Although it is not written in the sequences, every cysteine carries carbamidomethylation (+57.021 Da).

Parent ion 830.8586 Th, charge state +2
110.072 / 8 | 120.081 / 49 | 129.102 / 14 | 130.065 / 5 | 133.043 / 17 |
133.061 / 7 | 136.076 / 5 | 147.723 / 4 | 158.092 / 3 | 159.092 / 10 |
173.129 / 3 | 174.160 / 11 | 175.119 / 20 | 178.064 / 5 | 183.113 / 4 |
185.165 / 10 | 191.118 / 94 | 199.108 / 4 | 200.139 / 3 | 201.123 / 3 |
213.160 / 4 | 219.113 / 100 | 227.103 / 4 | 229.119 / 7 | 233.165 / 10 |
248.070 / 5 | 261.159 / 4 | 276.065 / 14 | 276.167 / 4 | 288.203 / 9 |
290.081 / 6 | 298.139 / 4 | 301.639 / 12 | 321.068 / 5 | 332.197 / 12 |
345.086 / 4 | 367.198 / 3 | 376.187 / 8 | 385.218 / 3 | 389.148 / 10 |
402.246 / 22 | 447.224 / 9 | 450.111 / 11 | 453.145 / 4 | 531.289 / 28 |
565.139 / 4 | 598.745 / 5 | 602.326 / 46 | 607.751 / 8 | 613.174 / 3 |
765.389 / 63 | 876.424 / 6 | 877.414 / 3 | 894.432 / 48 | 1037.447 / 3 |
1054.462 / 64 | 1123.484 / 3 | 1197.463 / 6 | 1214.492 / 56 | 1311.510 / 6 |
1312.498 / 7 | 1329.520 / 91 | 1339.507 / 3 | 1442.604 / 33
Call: AFLDCCEYAENLR
How sure: 0.99
Molecular formula: C70H105N19O24S2; Mass error: +0.3 ppm; Intensity explained: 87%; Backbone bonds with an ion: 11 of 12; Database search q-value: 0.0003; Residues whose order the peaks leave open: A1-F2
Peaks accounted for: 219.113: b2 | 191.118: a2 | 1329.520: y10 | 1054.462: y8 | 765.389: y6 | 1214.492: y9 | 120.081: immonium F | 894.432: y7 | 602.326: y5 | 1442.604: y11 | 531.289: y4 | 402.246: y3 | 175.119: y1 | 133.043: immonium C(cam) | 276.065: int. DC | 332.197: b3 | 450.111: int. CCE | 389.148: int. LDC | 233.165: int. FL-CO | 288.203: y2 | 447.224: b4 | 376.187: int. FLD | 607.751: y9++ | 229.119: int. LD | 1312.498: y10-NH3 | 1311.510: y10-H2O | 876.424: y7-H2O | 1197.463: y9-NH3 | 290.081: int. CE | 136.076: immonium Y | 598.745: y9-H2O++ | 248.070: int. DC-CO | 321.068: int. CC | 261.159: int. FL | 565.139: int. DCCE | 453.145: int. CEY | 158.092: y1-NH3 | 201.123: int. LD-CO | 613.174: int. CCEY | 385.218: y3-NH3

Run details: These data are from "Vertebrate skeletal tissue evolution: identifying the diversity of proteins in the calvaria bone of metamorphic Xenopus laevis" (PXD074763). Taxon: Xenopus laevis. Experimental condition: material: calvaria bone (frontoparietal); time: stage NF60 (metamorphic tadpole). The proteins were cleaved with trypsin. Which instrument and fragmentation? Q Exactive HF-X and HCD.